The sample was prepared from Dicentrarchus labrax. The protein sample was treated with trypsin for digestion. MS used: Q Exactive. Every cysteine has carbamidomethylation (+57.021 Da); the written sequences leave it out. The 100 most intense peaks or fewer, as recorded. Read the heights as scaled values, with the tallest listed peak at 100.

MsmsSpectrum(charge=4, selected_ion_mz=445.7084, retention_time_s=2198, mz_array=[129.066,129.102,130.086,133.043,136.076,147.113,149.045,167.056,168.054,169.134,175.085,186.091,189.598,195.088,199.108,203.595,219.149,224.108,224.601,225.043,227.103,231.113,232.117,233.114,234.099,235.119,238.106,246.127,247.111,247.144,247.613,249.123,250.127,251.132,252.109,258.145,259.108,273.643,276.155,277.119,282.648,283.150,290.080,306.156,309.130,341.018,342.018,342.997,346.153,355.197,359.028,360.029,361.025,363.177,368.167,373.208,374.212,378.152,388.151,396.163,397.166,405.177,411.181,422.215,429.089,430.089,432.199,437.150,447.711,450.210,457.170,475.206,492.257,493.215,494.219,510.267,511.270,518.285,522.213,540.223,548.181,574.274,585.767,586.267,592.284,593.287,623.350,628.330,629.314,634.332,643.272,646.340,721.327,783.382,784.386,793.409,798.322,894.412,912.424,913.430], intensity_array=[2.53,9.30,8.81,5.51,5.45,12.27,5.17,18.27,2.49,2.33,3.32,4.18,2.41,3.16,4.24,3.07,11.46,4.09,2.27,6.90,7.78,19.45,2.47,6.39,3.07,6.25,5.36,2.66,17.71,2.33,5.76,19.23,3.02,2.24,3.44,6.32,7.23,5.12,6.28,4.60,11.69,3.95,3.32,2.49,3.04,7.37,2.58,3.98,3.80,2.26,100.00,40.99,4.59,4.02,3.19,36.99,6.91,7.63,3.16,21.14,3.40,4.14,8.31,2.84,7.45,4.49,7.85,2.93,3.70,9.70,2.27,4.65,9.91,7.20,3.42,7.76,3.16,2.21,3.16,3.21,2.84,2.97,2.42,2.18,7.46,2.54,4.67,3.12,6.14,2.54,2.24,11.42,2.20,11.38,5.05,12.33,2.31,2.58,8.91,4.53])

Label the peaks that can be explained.
147.113 y1 +K, 276.155 y2 +E, 373.208 y3 +P, 510.267 y4 +H, 623.350 y5 +I, 783.382 y6 +C, 912.424 y7 +E, 252.109 b3 +GGH, 309.130 b4 +G, 396.163 b5 +S, 493.215 b6 +P, 247.111 b6^2+, 592.284 b7 +V, 721.327 b8 +E, 129.102 y1-H2O, 130.086 y1-NH3, 258.145 y2-H2O, 355.197 y3-H2O, 492.257 y4-H2O, 894.412 y7-H2O, 447.711 y7-H2O^2+, 585.767 y9-H2O^2+, 234.099 b3-H2O, 378.152 b5-H2O, 475.206 b6-H2O, 238.106 b6-H2O^2+, 574.274 b7-H2O, 368.167 a5, 411.181 int(CIH), 437.150 int(FEC), 540.223 int(ECIH), 133.043 immonium C(cam), 247.613 b6^2+ isotope, 374.212 y3 isotope, 397.166 b5 isotope, 494.219 b6 isotope, 511.270 y4 isotope, 586.267 y9-H2O^2+ isotope, 593.287 b7 isotope, 784.386 y6 isotope, 913.430 y7 isotope

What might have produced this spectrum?
GGHGSPVEFECIHPEK, probability 99%